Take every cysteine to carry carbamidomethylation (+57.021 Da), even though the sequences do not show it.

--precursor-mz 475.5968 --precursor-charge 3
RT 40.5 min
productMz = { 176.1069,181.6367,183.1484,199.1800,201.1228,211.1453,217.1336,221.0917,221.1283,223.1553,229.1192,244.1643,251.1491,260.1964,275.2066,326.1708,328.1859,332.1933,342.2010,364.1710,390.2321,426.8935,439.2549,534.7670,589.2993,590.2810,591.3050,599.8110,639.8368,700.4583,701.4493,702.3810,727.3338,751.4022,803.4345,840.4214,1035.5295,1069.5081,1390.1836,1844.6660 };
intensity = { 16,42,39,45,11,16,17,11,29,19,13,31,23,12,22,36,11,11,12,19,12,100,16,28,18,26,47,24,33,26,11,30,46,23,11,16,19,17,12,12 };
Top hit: LLYGNIDFVDKK
Estimated probability: 90%
PTMs: none
Theoretical neutral mass: 1423.7711 Da
Matched intensity: 23%
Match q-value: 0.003
Protein: Autophagy-related protein 39 (ATG39, Q06159)
Observed mass: 1423.769 Da
Order not fixed by the main ion series: G4-I6, D7-D10
Annotation:
a2: 199.1800
y2: 275.2066
b3: 390.2321
y10-17^2+: 591.3050
y10^2+: 599.8110
b11^2+: 639.8368
y6: 751.4022
y9: 1035.5295

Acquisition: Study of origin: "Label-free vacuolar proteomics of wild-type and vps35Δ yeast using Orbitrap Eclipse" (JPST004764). Organism of origin: Saccharomyces cerevisiae. The study asks which proteins, especially retromer cargoes, accumulate in the vacuole when the retromer subunit Vps35 is missing. Vacuoles were isolated from wild-type and vps35 deletion budding yeast grown to stationary phase and compared by label-free proteomics. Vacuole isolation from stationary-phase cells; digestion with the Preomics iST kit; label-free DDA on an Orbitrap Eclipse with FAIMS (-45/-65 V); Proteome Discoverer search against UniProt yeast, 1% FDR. Conditions of this sample: strain: BY4741; material: isolated vacuoles; genotype: wild type; time: stationary phase. Proteolytic enzyme: trypsin. Mass spectrometer: Orbitrap Eclipse. Fragmentation method: HCD.